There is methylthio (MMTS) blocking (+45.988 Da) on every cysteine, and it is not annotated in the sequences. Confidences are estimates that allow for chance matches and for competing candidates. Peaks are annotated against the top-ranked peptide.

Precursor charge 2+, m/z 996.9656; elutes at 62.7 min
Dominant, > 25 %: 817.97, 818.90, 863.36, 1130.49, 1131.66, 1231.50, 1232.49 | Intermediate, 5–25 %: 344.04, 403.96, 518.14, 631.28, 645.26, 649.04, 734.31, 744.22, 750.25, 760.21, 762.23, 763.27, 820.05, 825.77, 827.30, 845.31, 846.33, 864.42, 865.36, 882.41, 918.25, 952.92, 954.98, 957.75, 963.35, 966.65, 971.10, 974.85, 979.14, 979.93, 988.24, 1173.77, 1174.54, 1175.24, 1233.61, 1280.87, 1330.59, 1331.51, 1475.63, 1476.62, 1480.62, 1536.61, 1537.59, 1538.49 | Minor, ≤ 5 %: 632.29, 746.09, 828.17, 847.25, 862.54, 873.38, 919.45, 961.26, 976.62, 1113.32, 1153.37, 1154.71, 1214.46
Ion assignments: b3 344.04, y5 518.14, y6 631.28, b6-H2O 645.26, a7 734.31, b7-H2O 744.22, b7 762.23, y16²⁺ 825.77, b8-H2O 845.31, b8 863.36, b8+i 864.42, y17²⁺ 882.41, y11 1130.49, y12-NH3 1214.46, y12 1231.50, y12+i 1232.49, y13 1330.59, b14 1475.63, y15 1536.61
Possible sequences:
1. TEIIGCVTPDGTEINAGEK | very strong, 99%
Mods: only the fixed ones
Monoisotopic mass: 1991.9180 Da
Precursor error: -0.7 ppm
Explained intensity: 38%
Backbone bonds with an ion: 8 of 18
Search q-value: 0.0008
Precursor neutral mass: 1991.917 Da
Residues the ladder does not order: T1-E2, G5-C6, P9-E13, N15-K19

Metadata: Organisms in this study: Caenorhabditis elegans and Homo sapiens. Experimental condition: material: whole worms; genotype: HA::PAQR-2 (endogenous tag); extract: anti-HA immunoprecipitate; method: Orbitrap Fusion, CID ion trap. Proteins were cut into peptides with trypsin. Fragmentation: CID. Fragments were measured at unit resolution, so match them within 0.5 m/z.